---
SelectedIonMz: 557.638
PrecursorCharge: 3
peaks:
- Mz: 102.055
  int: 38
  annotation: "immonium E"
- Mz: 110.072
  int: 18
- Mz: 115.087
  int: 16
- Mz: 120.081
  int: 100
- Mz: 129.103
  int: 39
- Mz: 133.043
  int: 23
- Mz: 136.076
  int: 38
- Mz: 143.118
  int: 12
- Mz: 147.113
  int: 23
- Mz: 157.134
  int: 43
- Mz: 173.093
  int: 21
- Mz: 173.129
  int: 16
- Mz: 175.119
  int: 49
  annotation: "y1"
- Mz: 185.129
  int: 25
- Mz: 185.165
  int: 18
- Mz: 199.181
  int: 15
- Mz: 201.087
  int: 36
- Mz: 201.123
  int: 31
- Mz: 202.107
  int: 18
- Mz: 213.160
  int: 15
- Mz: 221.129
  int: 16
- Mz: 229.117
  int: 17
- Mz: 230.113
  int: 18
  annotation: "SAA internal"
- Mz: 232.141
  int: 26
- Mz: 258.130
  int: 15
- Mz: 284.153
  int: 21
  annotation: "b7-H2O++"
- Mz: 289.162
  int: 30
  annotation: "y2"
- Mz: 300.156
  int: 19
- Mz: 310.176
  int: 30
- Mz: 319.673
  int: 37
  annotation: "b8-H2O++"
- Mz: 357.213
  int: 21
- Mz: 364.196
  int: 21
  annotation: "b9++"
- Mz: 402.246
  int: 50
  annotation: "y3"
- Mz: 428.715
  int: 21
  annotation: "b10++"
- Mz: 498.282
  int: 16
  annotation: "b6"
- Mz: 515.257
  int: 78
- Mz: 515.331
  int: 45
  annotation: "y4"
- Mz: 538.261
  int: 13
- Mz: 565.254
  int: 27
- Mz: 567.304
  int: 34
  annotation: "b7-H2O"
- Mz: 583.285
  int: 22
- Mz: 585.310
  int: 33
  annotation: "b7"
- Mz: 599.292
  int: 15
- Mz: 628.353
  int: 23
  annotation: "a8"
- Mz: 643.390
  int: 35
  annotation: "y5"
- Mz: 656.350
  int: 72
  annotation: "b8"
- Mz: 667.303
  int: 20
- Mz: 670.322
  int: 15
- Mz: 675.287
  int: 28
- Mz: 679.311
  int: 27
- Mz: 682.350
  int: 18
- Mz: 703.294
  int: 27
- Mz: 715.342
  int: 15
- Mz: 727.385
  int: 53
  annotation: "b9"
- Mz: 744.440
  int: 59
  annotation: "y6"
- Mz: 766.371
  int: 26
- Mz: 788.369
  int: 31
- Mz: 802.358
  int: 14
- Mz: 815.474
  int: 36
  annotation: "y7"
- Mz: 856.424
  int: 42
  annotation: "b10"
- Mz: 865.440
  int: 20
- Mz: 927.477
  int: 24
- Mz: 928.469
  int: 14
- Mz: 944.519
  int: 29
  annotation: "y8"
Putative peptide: RGGGGLSAAEATQLINR - near certain, 99%
Modified residues: none
Intensity explained: 41%
Backbone bonds with an ion: 11 of 16
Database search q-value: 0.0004
Protein match: Rhodanese-like domain protein (C7S16_3077, A0AAW9CWS3)
Taxon: Burkholderia thailandensis
Residues the ladder does not order: R1-L6

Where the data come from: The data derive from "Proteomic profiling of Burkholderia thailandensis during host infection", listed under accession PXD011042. Species in the dataset: Homo sapiens and Burkholderia thailandensis. Recorded for this sample: extract: total lysate (input); fraction: gel band 10. The digestion used trypsin. Measured on Q Exactive.